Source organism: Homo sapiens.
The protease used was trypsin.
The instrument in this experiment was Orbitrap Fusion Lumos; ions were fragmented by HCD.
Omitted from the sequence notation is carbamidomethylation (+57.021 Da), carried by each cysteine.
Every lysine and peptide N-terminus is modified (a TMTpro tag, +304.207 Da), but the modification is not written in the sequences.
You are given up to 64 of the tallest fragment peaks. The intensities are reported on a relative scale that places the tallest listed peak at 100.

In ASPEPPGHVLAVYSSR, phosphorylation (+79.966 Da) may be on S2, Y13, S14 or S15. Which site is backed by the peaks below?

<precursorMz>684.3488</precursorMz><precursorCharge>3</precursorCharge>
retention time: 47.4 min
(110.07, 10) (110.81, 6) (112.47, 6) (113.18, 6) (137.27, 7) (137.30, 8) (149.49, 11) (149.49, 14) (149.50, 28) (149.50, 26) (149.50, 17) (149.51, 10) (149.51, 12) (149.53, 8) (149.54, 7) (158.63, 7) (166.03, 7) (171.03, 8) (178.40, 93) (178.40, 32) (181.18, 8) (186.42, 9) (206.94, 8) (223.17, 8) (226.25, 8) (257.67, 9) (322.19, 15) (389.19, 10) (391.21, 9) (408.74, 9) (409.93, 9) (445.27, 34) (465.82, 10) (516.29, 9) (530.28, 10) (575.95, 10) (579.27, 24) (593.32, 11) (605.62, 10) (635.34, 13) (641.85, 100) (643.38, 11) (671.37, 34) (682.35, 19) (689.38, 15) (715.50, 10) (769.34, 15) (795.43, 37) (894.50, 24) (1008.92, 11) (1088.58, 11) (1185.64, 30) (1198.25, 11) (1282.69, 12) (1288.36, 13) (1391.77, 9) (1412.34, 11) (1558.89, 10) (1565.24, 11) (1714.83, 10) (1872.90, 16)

With the modification at S2, the peptide reads AS(ph)PEPPGHVLAVYSSR. Modification at S2 explains y12++ at 641.85, y7 at 795.43 and y11 at 1185.64; modification at Y13 does not. ion(s): y12++ at 641.85, y7 at 795.43 and y11 at 1185.64 | fits: S2 | does not fit: S14. Fits S2, not S15: y12++ at 641.85, y7 at 795.43 and y11 at 1185.64.

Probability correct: 0.99
Annotated peaks:
641.85: y12++
795.43: y7
445.27: b2-H3PO4
671.37: b4-H3PO4
1185.64: y11
894.50: y8
579.27: b8++
682.35: y6
769.34: b4
1282.69: y12
593.32: y11++
1088.58: y10
110.07: immonium H
389.19: internal PPGH
530.28: b8-H3PO4++
516.29: y9++
391.21: internal PGHV